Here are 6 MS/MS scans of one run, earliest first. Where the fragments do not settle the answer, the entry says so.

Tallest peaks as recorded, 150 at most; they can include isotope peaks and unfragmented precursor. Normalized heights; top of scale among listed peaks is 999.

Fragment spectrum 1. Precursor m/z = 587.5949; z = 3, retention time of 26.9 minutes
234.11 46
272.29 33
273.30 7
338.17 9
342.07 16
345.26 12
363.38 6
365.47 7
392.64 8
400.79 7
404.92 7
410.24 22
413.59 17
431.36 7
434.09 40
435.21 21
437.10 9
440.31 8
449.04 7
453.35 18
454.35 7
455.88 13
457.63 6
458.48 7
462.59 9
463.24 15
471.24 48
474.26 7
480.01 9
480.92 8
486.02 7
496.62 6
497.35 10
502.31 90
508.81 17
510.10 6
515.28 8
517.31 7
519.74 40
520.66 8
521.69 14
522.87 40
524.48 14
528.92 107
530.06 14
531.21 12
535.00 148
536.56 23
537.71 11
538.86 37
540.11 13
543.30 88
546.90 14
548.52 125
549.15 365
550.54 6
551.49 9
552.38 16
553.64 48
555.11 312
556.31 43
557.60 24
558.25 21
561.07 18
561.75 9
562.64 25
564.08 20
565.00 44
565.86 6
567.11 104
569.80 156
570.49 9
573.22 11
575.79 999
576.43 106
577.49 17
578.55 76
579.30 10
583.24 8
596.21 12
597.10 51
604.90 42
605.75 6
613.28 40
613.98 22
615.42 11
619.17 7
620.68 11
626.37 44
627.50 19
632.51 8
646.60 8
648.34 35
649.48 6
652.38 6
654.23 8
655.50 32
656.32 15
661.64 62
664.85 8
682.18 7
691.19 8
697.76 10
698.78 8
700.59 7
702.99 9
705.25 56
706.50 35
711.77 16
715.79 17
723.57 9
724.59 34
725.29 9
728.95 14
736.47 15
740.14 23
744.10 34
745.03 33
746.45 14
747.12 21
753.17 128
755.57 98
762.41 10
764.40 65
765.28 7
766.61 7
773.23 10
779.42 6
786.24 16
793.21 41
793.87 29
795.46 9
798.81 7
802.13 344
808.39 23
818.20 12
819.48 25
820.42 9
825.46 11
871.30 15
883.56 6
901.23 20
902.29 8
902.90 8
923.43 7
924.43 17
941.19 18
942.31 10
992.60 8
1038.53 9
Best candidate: GTGGS(ph)ESSKANGLTAESK, probability 90%
PTMs: phosphorylation on S5
Matched intensity: 29%
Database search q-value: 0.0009
Ion assignments: 234.11 y2+, 434.09 y4+, 648.34 y6+, 705.25 y7+, 819.48 y8+, 802.13 y16++, 528.92 b11++, 753.17 y16-H3PO4++, 502.31 y16-H3PO4+++, 558.25 b7-H3PO4+, 565.00 b13-H3PO4++, 535.00 y5+ or y16+++, 548.52 b12-H2O++ or b12-NH3++, 755.57 b16-H2O++ or b16-NH3++, 555.11 parent-H3PO4+++, 649.48 y6+ iso1, 820.42 y8+ iso1

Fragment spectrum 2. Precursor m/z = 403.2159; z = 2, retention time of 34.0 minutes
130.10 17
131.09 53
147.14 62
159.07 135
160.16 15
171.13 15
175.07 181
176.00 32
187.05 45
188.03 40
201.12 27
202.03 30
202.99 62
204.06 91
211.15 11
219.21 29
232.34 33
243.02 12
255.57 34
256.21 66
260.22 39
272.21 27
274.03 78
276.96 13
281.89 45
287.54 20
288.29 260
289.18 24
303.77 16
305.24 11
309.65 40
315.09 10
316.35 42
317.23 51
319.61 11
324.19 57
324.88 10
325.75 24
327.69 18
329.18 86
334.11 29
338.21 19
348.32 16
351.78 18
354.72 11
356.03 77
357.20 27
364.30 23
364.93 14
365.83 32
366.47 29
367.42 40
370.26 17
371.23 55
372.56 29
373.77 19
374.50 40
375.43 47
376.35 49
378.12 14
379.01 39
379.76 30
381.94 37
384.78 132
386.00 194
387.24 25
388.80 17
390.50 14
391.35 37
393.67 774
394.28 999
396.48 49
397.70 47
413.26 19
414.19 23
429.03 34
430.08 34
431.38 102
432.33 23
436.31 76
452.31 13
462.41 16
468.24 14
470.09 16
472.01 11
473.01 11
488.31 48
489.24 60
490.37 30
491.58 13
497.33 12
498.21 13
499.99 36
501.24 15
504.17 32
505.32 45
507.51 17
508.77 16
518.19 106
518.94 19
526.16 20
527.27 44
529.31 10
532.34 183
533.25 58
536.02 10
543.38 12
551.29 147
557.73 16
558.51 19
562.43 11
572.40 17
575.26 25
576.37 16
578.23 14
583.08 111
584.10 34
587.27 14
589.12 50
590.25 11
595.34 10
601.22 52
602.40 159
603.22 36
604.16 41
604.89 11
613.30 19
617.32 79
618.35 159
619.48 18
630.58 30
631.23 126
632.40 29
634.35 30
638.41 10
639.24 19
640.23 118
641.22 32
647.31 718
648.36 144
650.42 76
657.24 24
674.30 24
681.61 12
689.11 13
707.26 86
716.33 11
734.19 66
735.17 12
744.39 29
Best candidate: ASDMLIR, probability 60%; anything else, probability 40%
Ion assignments: 175.07 y1+, 288.29 y2+, 532.34 y4+, 647.31 y5+, 159.07 b2+, 274.03 b3+, 518.19 b5+, 631.23 b6+, 131.09 a2+, 394.28 parent-H2O++, 533.25 y4+ iso1, 632.40 b6+ iso1, 648.36 y5+ iso1

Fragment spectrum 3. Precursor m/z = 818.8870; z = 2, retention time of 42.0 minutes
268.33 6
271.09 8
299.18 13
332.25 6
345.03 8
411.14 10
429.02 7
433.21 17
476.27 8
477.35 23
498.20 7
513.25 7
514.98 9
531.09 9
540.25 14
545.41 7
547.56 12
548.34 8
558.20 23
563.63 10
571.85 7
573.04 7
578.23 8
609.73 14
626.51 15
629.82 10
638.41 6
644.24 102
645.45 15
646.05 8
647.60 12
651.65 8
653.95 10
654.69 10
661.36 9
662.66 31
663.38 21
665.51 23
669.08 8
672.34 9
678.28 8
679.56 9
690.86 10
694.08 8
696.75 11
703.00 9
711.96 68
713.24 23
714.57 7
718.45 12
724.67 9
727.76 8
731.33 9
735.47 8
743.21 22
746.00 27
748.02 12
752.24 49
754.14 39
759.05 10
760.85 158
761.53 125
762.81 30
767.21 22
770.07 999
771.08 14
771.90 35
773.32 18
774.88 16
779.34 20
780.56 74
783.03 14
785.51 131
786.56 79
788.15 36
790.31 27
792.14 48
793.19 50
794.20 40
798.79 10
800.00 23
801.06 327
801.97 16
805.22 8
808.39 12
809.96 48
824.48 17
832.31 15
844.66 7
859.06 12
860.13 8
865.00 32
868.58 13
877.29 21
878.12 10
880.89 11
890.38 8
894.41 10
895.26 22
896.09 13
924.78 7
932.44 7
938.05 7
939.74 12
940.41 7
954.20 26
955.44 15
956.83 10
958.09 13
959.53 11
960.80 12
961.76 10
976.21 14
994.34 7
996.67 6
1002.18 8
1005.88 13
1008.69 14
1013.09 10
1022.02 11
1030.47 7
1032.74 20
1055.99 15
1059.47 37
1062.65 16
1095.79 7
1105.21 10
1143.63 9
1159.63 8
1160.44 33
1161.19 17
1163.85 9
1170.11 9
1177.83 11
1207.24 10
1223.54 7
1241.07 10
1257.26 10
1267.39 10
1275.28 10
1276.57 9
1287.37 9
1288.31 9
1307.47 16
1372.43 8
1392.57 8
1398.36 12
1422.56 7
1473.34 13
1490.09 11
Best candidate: LTFDTTFS(ph)PNTGKK, probability 95%
PTMs: phosphorylation on S8
Matched intensity: 35%
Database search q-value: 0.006
Ion assignments: 644.24 y6+, 1059.47 y9+, 1160.44 y10+, 711.96 y12++, 477.35 b4+, 793.19 y7-H2O+, 662.66 y12-H3PO4++, 895.26 b8-H3PO4+, 770.07 parent-H3PO4++, 809.96 parent-H2O++, 896.09 b8-H3PO4+ iso1

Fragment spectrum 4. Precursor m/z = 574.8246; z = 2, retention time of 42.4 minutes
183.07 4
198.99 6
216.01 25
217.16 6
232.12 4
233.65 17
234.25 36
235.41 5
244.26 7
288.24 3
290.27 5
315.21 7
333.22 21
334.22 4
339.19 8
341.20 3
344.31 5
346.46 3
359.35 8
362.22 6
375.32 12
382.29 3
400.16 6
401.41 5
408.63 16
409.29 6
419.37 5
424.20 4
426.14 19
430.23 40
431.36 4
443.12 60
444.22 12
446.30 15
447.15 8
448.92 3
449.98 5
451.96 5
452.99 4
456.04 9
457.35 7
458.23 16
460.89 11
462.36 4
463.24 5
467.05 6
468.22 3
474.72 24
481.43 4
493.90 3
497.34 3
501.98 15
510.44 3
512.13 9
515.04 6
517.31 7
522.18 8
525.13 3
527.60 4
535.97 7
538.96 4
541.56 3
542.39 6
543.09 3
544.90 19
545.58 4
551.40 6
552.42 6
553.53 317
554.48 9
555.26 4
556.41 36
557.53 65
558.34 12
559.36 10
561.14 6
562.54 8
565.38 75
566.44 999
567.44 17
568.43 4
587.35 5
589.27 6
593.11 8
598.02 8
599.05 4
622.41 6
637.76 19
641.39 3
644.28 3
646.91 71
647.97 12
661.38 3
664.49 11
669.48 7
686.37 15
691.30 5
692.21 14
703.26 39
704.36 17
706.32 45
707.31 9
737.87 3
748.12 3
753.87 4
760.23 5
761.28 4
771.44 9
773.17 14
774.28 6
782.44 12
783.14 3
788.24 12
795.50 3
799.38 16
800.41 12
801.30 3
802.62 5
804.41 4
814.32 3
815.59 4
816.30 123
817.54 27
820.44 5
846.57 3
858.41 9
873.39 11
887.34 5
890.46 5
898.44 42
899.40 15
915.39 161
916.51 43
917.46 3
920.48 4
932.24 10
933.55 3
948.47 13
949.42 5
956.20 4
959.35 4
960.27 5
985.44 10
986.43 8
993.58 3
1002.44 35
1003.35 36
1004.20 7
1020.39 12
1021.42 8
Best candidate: unknown

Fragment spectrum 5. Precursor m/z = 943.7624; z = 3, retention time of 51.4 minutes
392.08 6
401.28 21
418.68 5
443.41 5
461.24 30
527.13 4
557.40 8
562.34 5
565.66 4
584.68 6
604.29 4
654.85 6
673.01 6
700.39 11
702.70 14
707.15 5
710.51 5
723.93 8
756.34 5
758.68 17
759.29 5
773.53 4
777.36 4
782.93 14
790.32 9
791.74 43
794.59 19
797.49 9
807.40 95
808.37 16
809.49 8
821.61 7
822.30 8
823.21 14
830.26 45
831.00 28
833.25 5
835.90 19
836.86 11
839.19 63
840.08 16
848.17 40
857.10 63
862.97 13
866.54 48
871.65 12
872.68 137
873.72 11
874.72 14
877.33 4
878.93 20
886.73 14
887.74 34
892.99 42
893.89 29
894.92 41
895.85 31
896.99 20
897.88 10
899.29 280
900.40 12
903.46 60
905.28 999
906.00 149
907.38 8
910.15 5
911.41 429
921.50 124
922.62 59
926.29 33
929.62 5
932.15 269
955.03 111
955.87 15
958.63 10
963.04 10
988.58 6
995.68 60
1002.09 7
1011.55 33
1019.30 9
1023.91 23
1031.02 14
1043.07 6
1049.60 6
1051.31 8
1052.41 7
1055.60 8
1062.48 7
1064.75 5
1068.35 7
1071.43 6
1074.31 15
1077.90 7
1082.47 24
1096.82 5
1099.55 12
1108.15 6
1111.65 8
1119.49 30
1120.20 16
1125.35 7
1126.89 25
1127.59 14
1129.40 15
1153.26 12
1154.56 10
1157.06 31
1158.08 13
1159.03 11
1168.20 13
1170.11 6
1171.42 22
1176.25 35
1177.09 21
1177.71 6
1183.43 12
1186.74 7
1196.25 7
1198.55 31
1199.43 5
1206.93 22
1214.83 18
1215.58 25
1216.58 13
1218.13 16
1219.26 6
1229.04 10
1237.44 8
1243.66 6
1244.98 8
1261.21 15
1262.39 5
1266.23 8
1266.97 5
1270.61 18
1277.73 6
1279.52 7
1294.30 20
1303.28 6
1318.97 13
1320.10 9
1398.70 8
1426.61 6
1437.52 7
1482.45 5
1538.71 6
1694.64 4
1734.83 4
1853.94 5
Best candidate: ELVHLSELPPTPLHIS(ph)EDSSS(ph)PER, probability 50%; ELVHLSELPPTPLHIS(ph)EDS(ph)SSPER, probability 15%; ELVHLSELPPTPLHIS(ph)EDSS(ph)SPER, probability 10%; ELVHLSELPPTPLHISEDS(ph)SS(ph)PER, probability 10%; anything else, probability 15%
The doubt is over which residue is modified.
Ion assignments, taking the likeliest candidate: 401.28 y3+, 807.40 y13++, 955.03 y16++, 1011.55 y17++, 1119.49 y19++, 1176.25 y20++, 921.50 b8+, 906.00 y16-H3PO4++, 1126.89 y20-H3PO4++, 903.46 b8-H2O+, 1198.55 b11-H2O+, 995.68 b18-H3PO4++, 1082.47 b20-H3PO4++, 911.41 parent-H3PO4+++, 1199.43 b11-H2O+ iso1

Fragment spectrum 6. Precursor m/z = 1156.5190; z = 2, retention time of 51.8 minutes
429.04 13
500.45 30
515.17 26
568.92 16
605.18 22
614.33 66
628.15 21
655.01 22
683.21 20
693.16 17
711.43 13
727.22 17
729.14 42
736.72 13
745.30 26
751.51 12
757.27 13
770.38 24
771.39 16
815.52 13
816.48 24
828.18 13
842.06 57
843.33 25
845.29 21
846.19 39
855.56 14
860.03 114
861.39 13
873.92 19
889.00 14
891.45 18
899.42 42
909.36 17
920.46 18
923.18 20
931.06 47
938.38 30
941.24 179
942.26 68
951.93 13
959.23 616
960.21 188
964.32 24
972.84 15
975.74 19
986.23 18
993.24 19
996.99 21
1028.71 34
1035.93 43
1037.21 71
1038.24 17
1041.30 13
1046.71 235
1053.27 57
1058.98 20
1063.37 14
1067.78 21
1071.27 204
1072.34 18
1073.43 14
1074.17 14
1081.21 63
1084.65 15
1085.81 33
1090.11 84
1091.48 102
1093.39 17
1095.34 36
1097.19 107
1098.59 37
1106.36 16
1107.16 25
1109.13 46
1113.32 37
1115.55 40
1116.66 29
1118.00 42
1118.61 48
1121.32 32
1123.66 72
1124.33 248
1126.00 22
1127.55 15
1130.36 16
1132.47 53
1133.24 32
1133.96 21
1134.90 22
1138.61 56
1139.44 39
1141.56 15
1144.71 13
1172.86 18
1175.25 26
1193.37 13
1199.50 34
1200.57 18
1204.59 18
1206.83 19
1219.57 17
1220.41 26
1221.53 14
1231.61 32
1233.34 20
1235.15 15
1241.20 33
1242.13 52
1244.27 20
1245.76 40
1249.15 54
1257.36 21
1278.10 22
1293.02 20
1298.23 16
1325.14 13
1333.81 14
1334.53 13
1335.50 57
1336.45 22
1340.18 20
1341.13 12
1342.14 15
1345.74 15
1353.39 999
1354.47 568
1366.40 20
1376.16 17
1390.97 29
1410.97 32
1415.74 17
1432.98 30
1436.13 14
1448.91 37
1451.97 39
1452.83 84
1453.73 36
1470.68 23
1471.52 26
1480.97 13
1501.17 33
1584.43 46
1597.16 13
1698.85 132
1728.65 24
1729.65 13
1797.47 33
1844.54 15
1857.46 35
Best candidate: unassigned

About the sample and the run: This one is from Mus musculus. The sample: run type: fraction series; material: testis; extract: phosphopeptides, SCX-IMAC enrichment; fraction: 8. Proteolytic enzyme: trypsin. Data were collected with CID fragmentation on LTQ Orbitrap. Low-resolution MS/MS; allow 0.5 m/z on fragment masses.